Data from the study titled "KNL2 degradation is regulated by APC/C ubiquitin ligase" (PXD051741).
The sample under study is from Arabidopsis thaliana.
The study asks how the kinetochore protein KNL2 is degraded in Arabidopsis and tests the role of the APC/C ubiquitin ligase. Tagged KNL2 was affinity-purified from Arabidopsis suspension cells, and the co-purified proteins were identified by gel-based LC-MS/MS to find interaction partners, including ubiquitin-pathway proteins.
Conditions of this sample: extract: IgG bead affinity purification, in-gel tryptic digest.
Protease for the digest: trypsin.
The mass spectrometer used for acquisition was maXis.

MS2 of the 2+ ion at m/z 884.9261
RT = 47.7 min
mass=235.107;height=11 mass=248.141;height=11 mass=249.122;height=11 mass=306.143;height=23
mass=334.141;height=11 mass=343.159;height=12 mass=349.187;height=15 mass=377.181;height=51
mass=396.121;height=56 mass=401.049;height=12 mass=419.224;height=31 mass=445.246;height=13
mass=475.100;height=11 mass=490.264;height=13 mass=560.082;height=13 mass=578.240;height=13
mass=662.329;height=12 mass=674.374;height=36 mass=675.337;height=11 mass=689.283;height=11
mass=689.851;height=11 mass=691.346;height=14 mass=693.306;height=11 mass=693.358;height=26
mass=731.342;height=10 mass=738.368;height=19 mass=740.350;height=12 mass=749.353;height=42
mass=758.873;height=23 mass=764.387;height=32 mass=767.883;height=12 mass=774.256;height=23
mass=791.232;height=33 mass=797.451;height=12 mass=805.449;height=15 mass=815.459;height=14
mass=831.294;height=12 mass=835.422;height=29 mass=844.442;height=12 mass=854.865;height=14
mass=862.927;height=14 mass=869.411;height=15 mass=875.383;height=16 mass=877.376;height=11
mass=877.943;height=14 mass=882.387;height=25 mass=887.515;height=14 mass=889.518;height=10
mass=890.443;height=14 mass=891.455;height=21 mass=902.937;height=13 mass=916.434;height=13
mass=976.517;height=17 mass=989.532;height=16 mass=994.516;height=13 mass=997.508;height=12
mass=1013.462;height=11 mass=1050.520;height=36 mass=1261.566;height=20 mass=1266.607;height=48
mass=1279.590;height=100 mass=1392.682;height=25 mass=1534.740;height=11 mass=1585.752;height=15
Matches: {"AYAAIDNTNAAEEIFR": "secure"}
Modified residues: none | Formula: C77H117N21O27 | Precursor mass error: -2.9 ppm | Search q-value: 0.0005 | Stretches of unproven order: A1-Y2, D6-N7, T8-N9, E12-R16
Peak labels:
ion	m/z
b2	235.11
b3	306.14
internal IDN	343.16
a4	349.19
b4	377.18
b5	490.26
y5-H2O	675.34
y5	693.36
y14-H2O^2	758.87
y6	764.39
y14^2	767.88
y7	835.42
y9	1050.52
y11-H2O	1261.57
y11	1279.59
y12	1392.68
y14	1534.74